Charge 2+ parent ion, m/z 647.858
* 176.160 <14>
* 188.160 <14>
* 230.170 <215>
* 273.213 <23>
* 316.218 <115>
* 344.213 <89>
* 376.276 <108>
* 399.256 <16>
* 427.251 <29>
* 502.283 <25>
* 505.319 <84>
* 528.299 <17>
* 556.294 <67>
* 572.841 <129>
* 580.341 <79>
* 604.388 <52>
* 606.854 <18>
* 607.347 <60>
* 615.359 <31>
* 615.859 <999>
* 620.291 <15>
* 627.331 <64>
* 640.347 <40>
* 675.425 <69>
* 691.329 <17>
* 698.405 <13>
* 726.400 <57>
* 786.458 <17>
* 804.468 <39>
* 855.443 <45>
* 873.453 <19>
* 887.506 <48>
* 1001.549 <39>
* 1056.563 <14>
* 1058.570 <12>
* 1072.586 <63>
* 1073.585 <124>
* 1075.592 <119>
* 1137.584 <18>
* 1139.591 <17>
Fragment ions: y(1) 376.276, y(2) 505.319, y(3) 604.388, y(4) 675.425, y(5) 804.468, b(1) 344.213, b(3) 620.291, b(4) 691.329, y(5)-18 786.458, y(6)-64 887.506, b(2)-64 427.251, b(3)-64 556.294, b(4)-64 627.331, b(5)-64 726.400, b(6)-64 855.443, a(1) 316.218, precursor-64^2 615.859, intact tag 230.170
Ranked matches:
* (+229.16)-NM(+15.99)EAVEK(+229.16) (confidence 0.99)
Mods: a TMT 6/10/11-plex tag on the N-terminus, oxidation on M2 and a TMT 6/10/11-plex tag on K7
Molecular formula: C49[13C]8H97N11[15N]2O18S
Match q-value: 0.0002
Measured neutral mass: 1293.701 Da

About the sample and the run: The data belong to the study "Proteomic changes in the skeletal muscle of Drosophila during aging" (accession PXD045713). The biological material was derived from Drosophila melanogaster. Sample conditions: run type: fraction series; strain: w1118; material: thorax (skeletal muscle), male; mixed conditions: age 1 week and 8 weeks; fraction: 9. Digestion was done with trypsin. Fragmentation was carried out by HCD, with Orbitrap Fusion as the instrument.